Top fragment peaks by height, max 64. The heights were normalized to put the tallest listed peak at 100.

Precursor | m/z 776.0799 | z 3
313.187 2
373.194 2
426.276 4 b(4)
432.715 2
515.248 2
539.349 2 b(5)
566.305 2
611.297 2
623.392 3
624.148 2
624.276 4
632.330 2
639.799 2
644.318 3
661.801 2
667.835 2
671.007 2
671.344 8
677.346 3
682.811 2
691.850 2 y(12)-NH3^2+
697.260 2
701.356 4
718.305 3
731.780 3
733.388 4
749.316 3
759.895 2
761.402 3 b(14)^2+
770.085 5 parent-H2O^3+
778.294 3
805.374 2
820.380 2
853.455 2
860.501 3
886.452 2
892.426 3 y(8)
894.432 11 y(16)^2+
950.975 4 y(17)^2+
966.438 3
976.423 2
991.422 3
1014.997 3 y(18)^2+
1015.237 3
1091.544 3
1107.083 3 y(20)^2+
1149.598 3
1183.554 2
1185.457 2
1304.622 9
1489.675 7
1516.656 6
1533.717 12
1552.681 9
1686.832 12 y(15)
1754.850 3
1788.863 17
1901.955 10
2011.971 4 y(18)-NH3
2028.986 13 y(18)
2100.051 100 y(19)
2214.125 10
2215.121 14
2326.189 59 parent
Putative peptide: ILAQITGTEHLKESEADNTKK
Estimated probability: 0.90
PTMs: none; Elemental formula: C99H168N28O36; Calculated mass: 2325.2176 Da; Explained intensity: 53%; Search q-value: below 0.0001; Protein: PDZ and LIM domain protein 5 (PDLIM5, Q96HC4); Position in protein: 285-305; Order taken from the database: G7-E13, E15-K21

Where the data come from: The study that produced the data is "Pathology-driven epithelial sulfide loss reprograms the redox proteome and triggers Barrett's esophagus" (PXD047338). The analysed material came from Homo sapiens. Sample conditions: material: esophageal biopsy. Enzyme: trypsin. The measurements were made on timsTOF Pro 2.